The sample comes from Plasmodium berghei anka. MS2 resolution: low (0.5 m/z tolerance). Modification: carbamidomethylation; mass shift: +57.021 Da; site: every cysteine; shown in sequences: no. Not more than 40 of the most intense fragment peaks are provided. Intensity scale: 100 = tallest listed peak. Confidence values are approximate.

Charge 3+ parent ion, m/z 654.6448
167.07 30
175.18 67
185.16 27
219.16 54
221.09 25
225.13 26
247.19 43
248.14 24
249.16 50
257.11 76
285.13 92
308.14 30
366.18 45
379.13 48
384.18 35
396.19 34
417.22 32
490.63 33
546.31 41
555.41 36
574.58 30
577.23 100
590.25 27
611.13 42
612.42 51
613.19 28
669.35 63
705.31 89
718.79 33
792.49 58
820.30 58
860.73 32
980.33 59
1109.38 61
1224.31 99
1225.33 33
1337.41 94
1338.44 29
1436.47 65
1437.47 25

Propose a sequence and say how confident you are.
IQHFVLDECDKCLER [firm]

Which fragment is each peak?
175.18,y1 +R
417.22,y3 +LE
577.23,y4 +C
705.31,y5 +K
820.30,y6 +D
980.33,y7 +C
490.63,y7^2+
1109.38,y8 +E
555.41,y8^2+
1224.31,y9 +D
612.42,y9^2+
1337.41,y10 +L
669.35,y10^2+
1436.47,y11 +V
718.79,y11^2+
792.49,y12^2+ +F
860.73,y13^2+ +H
574.58,y13^3+
379.13,b3 +IQH
225.13,b2-NH3
1225.33,y9 iso1
1338.44,y10 iso1
1437.47,y11 iso1

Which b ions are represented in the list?
b3.

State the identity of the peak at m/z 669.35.
At m/z 669.35: y10^2+, corresponding to the last 10 residues (LDECDKCLER), charge 2+.

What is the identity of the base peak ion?
m/z 577.23 corresponds to y4, i.e. the last 4 residues (CLER), charge 1+.

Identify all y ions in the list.
y1, y3, y4, y5, y6, y7, y8, y9, y10, y11, y12 and y13.